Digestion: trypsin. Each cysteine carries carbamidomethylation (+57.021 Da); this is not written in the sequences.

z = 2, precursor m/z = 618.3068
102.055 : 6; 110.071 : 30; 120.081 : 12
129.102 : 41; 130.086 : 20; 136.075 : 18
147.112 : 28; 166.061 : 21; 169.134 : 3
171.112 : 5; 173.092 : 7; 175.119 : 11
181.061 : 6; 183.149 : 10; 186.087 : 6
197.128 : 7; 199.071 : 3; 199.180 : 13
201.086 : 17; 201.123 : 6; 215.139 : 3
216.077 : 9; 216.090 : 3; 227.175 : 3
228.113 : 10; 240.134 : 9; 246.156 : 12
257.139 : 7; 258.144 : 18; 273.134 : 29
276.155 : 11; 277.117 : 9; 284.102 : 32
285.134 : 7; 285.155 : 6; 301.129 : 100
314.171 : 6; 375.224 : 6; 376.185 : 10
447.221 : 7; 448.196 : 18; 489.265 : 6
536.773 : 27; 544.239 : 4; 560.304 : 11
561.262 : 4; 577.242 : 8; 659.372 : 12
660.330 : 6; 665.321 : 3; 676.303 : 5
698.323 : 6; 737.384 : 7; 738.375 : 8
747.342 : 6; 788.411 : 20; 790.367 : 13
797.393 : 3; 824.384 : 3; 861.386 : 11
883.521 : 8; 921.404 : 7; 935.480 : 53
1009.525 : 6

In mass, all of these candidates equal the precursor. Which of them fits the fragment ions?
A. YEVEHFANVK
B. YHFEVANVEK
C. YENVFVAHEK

B
Match counts for b and y ions: 2 for A, 15 for B and 3 for C.

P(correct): 99%
Fragment annotation:
147.11,y1
276.16,y2
375.22,y3
489.27,y4
560.30,y5
659.37,y6
788.41,y7
935.48,y8
536.77,y9++
301.13,b2
448.20,b3
577.24,b4
676.30,b5
747.34,b6
861.39,b7
129.10,y1-H2O
130.09,y1-NH3
258.14,y2-H2O
273.13,a2
171.11,internal-VA
186.09,internal-AN
257.14,internal-HF-CO
277.12,internal-FE
285.13,internal-HF
285.16,internal-VAN
376.19,internal-FEV
447.22,internal-FEVA
102.06,immonium E
110.07,immonium H
120.08,immonium F
136.08,immonium Y